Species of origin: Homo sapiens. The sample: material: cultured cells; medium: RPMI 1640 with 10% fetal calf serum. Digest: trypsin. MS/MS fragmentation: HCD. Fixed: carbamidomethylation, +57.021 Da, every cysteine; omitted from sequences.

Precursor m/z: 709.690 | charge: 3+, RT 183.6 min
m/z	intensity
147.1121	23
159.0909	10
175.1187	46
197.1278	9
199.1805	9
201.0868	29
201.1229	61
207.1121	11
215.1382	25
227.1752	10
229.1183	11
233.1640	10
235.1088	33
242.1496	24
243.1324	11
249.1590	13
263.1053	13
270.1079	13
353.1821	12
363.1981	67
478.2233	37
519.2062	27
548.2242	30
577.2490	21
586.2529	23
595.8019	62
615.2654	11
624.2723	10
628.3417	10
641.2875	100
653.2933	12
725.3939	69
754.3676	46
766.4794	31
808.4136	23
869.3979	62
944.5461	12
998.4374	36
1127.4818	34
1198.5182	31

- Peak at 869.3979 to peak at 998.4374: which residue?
  The gap equals 129.0395 and corresponds to glutamate (E), which has a residue mass of 129.0426.

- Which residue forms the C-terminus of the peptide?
  That is arginine (R).

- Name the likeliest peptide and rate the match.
  QLQVLLAYAEEDIYDTSR
Estimated confidence: high, 99%

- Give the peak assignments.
  175.1187 -> y1 | 363.1981 -> y3 | 478.2233 -> y4 | 641.2875 -> y5 | 754.3676 -> y6 | 869.3979 -> y7 | 998.4374 -> y8 | 1127.4818 -> y9 | 1198.5182 -> y10 | 242.1496 -> b2 | 766.4794 -> b7 | 353.1821 -> b3-NH3 | 199.1805 -> int LL-CO | 201.0868 -> int AE | 201.1229 -> int DI-CO | 207.1121 -> int AY-CO | 227.1752 -> int LL | 229.1183 -> int DI | 235.1088 -> int AY

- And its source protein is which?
  Small subunit processome component 20 homolog (UTP20, O75691), residues 2203 to 2220.